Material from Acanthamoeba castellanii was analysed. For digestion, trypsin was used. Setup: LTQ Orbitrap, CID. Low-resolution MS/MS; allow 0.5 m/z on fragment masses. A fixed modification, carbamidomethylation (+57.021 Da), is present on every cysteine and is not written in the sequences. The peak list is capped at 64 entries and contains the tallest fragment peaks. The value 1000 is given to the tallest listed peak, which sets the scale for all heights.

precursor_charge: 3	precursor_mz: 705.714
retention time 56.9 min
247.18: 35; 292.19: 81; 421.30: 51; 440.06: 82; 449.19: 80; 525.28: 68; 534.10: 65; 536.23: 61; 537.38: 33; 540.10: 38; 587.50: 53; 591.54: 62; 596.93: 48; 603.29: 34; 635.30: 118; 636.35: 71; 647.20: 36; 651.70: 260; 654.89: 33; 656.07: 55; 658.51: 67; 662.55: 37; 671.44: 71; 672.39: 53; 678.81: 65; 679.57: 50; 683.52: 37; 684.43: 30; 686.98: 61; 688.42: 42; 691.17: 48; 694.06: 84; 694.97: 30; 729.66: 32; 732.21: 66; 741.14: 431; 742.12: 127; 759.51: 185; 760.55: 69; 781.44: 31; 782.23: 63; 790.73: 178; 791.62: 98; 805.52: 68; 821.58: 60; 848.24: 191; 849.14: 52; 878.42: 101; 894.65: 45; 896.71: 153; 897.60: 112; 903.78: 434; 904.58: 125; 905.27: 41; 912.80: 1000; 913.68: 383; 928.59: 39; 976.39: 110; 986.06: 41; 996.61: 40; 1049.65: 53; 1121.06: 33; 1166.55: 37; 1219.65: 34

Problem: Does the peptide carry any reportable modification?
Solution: No reportable modification.

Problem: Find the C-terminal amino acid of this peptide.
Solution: Lysine, written K.

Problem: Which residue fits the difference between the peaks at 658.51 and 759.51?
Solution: Spacing 101.00 -> threonine (T), residue mass 101.05.

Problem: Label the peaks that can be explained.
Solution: 587.50 is y5, 658.51 is y6, 759.51 is y7, 896.71 is y8, 534.10 is y10++, 591.54 is y11++, 656.07 is y12++, 741.14 is y14++, 790.73 is y15++, 848.24 is y16++, 912.80 is y17++, 292.19 is b2, 421.30 is b3, 536.23 is b4, 635.30 is b5, 805.52 is b7, 1219.65 is b11, 678.81 is b12++, 821.58 is b15++, 878.42 is b16++, 928.59 is b17++, 903.78 is y17-H2O++, 760.55 is y7 isotope, 897.60 is y8 isotope

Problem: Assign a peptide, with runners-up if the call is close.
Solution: YKEDVGLEDAVHTAILTLK - 99%